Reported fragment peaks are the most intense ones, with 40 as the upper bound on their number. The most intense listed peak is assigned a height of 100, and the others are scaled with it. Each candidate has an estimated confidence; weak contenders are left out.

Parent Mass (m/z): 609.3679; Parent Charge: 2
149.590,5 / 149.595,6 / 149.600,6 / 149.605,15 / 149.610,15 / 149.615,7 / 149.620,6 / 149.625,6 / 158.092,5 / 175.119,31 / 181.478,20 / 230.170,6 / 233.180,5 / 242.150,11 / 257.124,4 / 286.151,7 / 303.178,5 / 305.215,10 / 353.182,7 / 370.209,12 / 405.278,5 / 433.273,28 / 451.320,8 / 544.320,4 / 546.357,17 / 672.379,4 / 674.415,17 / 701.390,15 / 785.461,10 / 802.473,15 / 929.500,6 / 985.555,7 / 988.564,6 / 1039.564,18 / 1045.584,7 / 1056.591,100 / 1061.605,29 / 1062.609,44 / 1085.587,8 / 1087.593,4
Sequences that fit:
#1 (tmtpro)-QLQQLQR, probability 99%
PTMs: a TMTpro tag on the N-terminus; Calculated monoisotopic mass: 1216.7213 Da; Precursor mass error: -0.0 ppm; Matched intensity: 32%; Bond coverage: 6 of 6; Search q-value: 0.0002; Protein match: Autophagy-related protein 2 homolog A (Atg2a, Q6P4T0); Location: 293-299; Organism: Mus musculus; Precursor neutral mass: 1216.721 Da; Order not shown by the fragments: none
Interpreted peaks: 158.092 (y1-17), 175.119 (y1), 286.151 (y2-17), 303.178 (y2), 305.215 (intact tag), 370.209 (int(LQQ)), 405.278 (a1), 433.273 (b1), 544.320 (y4), 546.357 (b2), 672.379 (y5), 674.415 (b3), 785.461 (y6), 802.473 (b4)

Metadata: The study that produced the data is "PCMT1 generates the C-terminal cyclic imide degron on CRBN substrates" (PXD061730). The study covers Homo sapiens and Mus musculus. The sample: run type: fraction series; material: hippocampus; tmt channels: wild type and Crbn knockout mice (4 each); fraction: 10. The proteins were cleaved with trypsin. Spectra were acquired by HCD fragmentation; the instrument was Orbitrap Eclipse.